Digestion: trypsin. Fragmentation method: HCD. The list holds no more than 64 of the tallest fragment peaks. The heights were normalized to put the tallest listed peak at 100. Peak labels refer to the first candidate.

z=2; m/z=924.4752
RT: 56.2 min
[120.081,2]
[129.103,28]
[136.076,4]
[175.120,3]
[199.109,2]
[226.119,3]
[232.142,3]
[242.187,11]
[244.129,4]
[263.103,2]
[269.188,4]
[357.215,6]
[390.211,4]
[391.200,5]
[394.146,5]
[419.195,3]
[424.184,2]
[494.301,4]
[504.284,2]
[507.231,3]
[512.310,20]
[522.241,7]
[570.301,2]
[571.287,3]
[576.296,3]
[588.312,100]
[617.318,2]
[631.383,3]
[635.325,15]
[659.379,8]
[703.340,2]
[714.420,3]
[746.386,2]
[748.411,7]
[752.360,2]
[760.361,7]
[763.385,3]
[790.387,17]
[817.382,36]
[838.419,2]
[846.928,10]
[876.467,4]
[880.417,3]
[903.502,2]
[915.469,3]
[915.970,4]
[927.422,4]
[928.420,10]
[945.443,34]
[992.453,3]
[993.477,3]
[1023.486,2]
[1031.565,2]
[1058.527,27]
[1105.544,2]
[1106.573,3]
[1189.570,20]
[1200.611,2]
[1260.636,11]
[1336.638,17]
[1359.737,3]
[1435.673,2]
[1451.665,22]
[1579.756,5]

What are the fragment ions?
175.120 → y(1)
232.142 → y(2)
390.211 → y(4)
588.312 → y(6)
703.340 → y(7)
760.361 → y(8)
817.382 → y(9)
945.443 → y(10)
1058.527 → y(11)
1189.570 → y(12)
1336.638 → y(13)
1451.665 → y(14)
1579.756 → y(15)
790.387 → y(15)(2+)
846.928 → y(16)(2+)
269.188 → b(2)
512.310 → b(4)
659.379 → b(5)
903.502 → b(7)
1031.565 → b(8)
1260.636 → b(11)
570.301 → y(6)-18
571.287 → y(6)-17
928.420 → y(10)-17
838.419 → y(16)-17(2+)
494.301 → b(4)-18
631.383 → a(5)
915.469 → precursor-18(2+)
199.109 → int. PT
242.187 → int. IK
244.129 → int. KD
263.103 → int. DF
357.215 → int. IKD
391.200 → int. KDF
394.146 → int. DFM
504.284 → int. IKDF
507.231 → int. DFMI
522.241 → int. KDFM
120.081 → F immonium
915.970 → precursor-18(2+)+i

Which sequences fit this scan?
- (ac)-IIKDFMIQGGDPTGTGR - high